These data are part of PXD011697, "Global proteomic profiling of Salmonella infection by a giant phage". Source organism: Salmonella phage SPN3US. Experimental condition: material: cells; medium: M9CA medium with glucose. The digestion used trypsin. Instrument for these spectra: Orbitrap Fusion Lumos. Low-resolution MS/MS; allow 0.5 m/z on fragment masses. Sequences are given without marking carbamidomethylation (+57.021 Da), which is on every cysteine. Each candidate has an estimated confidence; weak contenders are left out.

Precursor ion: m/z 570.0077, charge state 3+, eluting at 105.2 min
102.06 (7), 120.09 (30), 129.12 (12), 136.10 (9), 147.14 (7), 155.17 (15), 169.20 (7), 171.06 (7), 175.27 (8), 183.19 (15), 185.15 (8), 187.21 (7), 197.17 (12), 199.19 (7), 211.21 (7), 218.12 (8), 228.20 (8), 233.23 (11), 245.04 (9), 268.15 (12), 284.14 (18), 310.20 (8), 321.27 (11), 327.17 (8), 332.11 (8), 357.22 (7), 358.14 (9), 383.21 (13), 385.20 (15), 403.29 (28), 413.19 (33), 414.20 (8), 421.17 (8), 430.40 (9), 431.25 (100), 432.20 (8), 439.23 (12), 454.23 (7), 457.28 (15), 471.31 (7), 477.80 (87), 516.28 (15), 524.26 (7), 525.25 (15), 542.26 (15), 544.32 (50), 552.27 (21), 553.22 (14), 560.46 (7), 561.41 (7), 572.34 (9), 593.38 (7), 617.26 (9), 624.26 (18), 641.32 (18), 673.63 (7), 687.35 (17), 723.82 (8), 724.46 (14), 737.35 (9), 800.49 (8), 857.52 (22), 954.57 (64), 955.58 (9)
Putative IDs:
#1 [Delta:H(2)C(2)]-IGSFIPIPGIDAAVLAK - 0.90
PTMs: an acetaldehyde adduct on the N-terminus
Error: +2.4 ppm
Matched intensity: 58%
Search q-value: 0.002
Observed mass: 1707.001 Da
Fragment assignments: {"immonium F": 120.09, "y1-H2O": 129.12, "y1": 147.14, "a2": 169.20, "b2": 197.17, "y2": 218.12, "b3": 284.14, "a4": 403.29, "b4-H2O": 413.19, "b4-H2O M+1": 414.20, "y4": 430.40, "b4": 431.25, "b4 M+1": 432.20, "y10++": 477.80, "a5": 516.28, "b5": 544.32, "y6": 572.34, "b6": 641.32, "y7": 687.35, "y8": 800.49, "y9": 857.52, "y10": 954.57, "y10 M+1": 955.58}